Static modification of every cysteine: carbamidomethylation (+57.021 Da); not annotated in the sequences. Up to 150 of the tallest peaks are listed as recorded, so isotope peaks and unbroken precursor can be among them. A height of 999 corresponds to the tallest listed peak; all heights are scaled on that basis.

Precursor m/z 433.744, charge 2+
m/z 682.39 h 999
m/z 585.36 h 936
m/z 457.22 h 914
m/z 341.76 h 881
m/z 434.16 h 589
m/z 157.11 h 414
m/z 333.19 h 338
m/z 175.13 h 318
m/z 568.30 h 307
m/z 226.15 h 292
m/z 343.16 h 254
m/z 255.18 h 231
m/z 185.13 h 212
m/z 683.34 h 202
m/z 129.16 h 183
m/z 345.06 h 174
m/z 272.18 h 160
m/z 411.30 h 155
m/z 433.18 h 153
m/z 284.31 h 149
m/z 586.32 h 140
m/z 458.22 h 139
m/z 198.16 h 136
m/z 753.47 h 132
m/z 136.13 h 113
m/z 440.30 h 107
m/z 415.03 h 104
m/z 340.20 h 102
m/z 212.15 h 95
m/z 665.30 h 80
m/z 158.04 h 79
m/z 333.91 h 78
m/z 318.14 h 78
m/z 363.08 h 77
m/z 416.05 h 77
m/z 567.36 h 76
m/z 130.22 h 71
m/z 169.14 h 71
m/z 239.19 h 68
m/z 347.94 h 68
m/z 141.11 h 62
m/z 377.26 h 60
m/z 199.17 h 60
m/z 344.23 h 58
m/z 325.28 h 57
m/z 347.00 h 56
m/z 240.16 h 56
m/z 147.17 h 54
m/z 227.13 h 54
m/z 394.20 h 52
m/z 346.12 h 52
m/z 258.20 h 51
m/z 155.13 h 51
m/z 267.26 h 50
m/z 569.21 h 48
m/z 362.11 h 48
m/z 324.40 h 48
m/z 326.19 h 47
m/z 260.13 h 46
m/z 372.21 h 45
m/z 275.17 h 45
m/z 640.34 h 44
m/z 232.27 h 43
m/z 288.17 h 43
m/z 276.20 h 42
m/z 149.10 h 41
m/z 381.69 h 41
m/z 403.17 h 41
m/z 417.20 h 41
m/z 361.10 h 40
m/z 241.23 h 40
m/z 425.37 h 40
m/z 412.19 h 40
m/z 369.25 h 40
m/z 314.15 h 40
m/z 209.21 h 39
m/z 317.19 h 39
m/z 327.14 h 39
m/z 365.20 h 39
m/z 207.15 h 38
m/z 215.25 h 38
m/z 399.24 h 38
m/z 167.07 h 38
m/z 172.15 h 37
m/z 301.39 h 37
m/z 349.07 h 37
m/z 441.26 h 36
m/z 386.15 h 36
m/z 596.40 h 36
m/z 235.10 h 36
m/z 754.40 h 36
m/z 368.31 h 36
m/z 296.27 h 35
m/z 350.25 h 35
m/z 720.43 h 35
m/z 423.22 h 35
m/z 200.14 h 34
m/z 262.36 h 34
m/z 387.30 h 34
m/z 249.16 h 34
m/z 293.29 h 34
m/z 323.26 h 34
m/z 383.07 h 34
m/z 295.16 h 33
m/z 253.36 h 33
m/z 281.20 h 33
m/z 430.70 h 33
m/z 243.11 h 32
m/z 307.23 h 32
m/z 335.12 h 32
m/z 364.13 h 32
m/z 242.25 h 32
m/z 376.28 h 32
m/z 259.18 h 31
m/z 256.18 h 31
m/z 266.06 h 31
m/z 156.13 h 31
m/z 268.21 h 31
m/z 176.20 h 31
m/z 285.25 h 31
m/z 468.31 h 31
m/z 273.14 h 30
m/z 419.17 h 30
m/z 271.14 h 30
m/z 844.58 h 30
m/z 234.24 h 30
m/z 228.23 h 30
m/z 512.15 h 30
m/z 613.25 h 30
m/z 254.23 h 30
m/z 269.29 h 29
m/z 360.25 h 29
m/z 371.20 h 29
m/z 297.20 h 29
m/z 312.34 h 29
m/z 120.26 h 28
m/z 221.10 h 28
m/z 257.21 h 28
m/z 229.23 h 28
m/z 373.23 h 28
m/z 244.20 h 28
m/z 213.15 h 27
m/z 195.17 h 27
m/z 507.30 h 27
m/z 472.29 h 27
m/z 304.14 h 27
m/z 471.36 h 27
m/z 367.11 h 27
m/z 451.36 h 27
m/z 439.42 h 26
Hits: {"IAPQNAPR": "firm"}
Modified residues: none
Chemical formula: C37H63N13O11
Calculated monoisotopic mass: 865.4770 Da
Backbone bonds with an ion: 7 of 7
Source protein: Bcl-2-associated transcription factor 1 (BCLAF1, Q9NYF8)
Location: 305-312
Taxon: Homo sapiens
Specificity: one end was not made by the enzyme
Assignments: 175.13 y(1) +R; 272.18 y(2) +P; 343.16 y(3) +A; 457.22 y(4) +N; 585.36 y(5) +Q; 682.39 y(6) +P; 341.76 y(6)(2+); 753.47 y(7) +A; 185.13 b(2) +IA; 255.18 y(2)-17; 440.30 y(4)-17; 568.30 y(5)-17; 507.30 b(5)-17; 157.11 a(2); 441.26 y(4)-17 iso1; 458.22 y(4) iso1; 569.21 y(5)-17 iso1; 586.32 y(5) iso1; 683.34 y(6) iso1; 754.40 y(7) iso1

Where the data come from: Species: Homo sapiens. Recorded for this sample: run type: fraction series; strain: HCCLM3; material: cultured cells; health: hepatocellular carcinoma; medium: DMEM with 10% fetal bovine serum; extract: whole-cell lysate tryptic peptides, high-pH reversed-phase fractionated; fraction: 3. The digestion used trypsin. Recorded with HCD fragmentation (instrument: Q Exactive HF). Fragment tolerance: 0.5 m/z.